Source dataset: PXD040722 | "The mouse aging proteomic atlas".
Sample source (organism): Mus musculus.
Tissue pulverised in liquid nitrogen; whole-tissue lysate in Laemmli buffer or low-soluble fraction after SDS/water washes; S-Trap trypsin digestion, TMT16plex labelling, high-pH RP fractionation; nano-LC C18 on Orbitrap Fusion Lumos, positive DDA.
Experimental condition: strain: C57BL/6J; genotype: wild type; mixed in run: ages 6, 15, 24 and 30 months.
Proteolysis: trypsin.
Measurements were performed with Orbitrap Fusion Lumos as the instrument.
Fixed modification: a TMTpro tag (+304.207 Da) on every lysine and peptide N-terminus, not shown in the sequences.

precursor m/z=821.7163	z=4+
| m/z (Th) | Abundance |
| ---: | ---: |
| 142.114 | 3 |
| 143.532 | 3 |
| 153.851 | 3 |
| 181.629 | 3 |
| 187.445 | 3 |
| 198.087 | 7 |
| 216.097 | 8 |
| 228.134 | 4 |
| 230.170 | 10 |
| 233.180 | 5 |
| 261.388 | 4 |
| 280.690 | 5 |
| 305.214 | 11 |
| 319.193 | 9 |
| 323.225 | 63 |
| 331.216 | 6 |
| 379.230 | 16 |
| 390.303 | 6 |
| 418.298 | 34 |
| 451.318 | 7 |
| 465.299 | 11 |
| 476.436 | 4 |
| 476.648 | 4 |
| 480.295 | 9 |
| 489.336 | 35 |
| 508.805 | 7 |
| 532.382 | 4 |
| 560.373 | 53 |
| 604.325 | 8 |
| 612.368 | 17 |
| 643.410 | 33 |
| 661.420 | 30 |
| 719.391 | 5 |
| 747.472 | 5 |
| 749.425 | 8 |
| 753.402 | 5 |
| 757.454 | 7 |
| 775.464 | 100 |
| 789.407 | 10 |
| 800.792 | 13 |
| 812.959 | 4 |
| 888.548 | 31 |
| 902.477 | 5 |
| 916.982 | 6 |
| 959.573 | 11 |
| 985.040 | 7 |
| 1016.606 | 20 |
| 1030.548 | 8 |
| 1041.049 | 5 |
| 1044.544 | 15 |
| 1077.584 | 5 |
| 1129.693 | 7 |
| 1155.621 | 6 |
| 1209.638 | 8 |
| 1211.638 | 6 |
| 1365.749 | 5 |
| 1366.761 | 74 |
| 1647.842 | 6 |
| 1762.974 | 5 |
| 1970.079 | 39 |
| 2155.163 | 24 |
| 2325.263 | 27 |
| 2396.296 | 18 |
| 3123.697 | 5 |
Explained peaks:
m/z 451.318: y1 +K
m/z 2325.263: y16
m/z 2396.296: y17 +A
m/z 489.336: b2 +AL
m/z 560.373: b3 +A
m/z 775.464: b5 +SQ
m/z 888.548: b6 +I
m/z 757.454: b5-H2O
m/z 532.382: a3
m/z 747.472: a5
m/z 305.214: intact tag
Match: ALASQIAAEQNLDNDEGLKTAAK, strong
Modified residues: only the fixed ones | Monoisotopic mass: 3282.8241 Da | Precursor error: +3.6 ppm | Share of listed intensity explained: 32% | Bond coverage: 6 of 22 | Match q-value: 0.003 | Observed mass: 3282.836 Da | Residues the ladder does not order: A1-L2, S4-Q5, A8-A22